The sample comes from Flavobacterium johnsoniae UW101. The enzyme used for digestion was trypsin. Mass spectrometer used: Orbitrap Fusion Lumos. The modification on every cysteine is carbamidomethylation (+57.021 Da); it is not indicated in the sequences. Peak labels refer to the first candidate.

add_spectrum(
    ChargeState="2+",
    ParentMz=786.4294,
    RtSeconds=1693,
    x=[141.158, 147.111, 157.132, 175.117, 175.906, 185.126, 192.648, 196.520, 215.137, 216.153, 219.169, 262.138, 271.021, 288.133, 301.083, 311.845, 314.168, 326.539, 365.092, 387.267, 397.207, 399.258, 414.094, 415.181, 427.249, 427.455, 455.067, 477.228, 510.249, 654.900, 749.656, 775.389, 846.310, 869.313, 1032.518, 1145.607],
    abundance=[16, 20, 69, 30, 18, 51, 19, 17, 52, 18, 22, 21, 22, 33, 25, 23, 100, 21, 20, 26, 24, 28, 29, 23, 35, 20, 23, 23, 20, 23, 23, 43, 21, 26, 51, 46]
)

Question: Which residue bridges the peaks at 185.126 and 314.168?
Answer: The two peaks differ by 129.042; this matches glutamate (E), residue mass 129.043.

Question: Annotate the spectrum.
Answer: 314.168 b3+, 157.132 a2+, 185.126 b2+, 1032.518 y9+, 1145.607 y10+, 775.389 y7+, 427.249 b4+, 399.258 a4+, 477.228 y4+, 262.138 y2+, 147.111 y1+

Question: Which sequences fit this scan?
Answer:
1) AIEILEKAQVSQDK | 99%

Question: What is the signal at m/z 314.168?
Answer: The ion at m/z 314.168 is b3+, corresponding to the first 3 residues (AIE), charge 1+.

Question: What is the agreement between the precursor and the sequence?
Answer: The calculated m/z comes out at 786.4356, for an error of -7.9 ppm.

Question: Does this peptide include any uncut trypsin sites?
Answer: Missed cleavages: 1; C-terminal to K7.